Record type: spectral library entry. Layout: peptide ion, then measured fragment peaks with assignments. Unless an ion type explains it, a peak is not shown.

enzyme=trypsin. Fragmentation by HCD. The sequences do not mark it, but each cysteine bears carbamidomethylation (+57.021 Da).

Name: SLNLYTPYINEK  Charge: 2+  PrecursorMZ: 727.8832
173.129 (96) [a2+]
183.114 (8) [b2-H2O+]
200.140 (49) [internal LN-CO]
201.124 (54) [b2+]
228.135 (28) [internal LN]
233.130 (6) [internal PY-CO]
244.094 (5) [internal NE]
261.124 (15) [internal PY]
265.120 (7) [internal YT]
276.157 (5) [y2+]
287.173 (6) [a3+]
297.157 (5) [b3-H2O+]
315.167 (83) [b3+]
357.178 (4) [internal INE]
362.174 (7) [internal YTP]
373.172 (12) [y3-NH3+]
374.208 (8) [internal PYI]
390.200 (38) [y3+]
400.257 (7) [a4+]
428.251 (15) [b4+]
488.251 (9) [internal PYIN]
503.287 (22) [y4+]
617.295 (8) [internal PYINE]
666.349 (7) [y5+]
745.396 (5) [y6-H2O+]
746.378 (7) [y6-NH3+]
763.401 (100) [y6+]
846.442 (5) [y7-H2O+]
864.449 (65) [y7+]
1009.508 (11) [y8-H2O+]
1010.492 (7) [y8-NH3+]
1027.511 (60) [y8+]
1140.597 (19) [y9+]
1254.645 (12) [y10+]
ID confidence: 0.99

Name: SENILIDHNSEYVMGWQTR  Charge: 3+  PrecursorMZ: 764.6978
175.120 (56) [y1+]
189.087 (37) [a2+]
217.081 (38) [b2+]
331.125 (41) [b3+]
590.308 (21) [y4+]
647.327 (100) [y5+]
778.368 (98) [y6+]
877.437 (38) [y7+]
1040.494 (24) [y8+]
1252.583 (29) [b11+]
1256.587 (20) [y10+]
1370.620 (20) [y11+]
ID confidence: 0.99

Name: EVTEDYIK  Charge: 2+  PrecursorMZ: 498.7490
129.102 (67) [y1-H2O+]
130.087 (29) [y1-NH3+]
136.076 (90) [imm(Y)]
147.113 (76) [y1+]
201.124 (100) [a2+]
211.110 (16) [b2-H2O+]
260.197 (26) [y2+]
279.099 (13) [internal DY]
346.124 (15) [internal TED]
423.264 (16) [y3+]
509.188 (18) [internal TEDY]
538.289 (45) [y4+]
667.334 (33) [y5+]
768.379 (80) [y6+]
ID confidence: 0.99

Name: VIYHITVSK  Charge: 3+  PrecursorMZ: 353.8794
129.103 (70) [y1-H2O+]
130.087 (46) [y1-NH3+]
136.076 (77) [imm(Y)]
147.113 (42) [y1+]
185.166 (83) [a2+]
234.145 (42) [y2+]
342.706 (100) [y6++]
414.215 (40) [internal IYH]
424.238 (40) [y7++]
434.262 (46) [y4+]
547.346 (72) [y5+]
684.404 (69) [y6+]
ID confidence: 0.99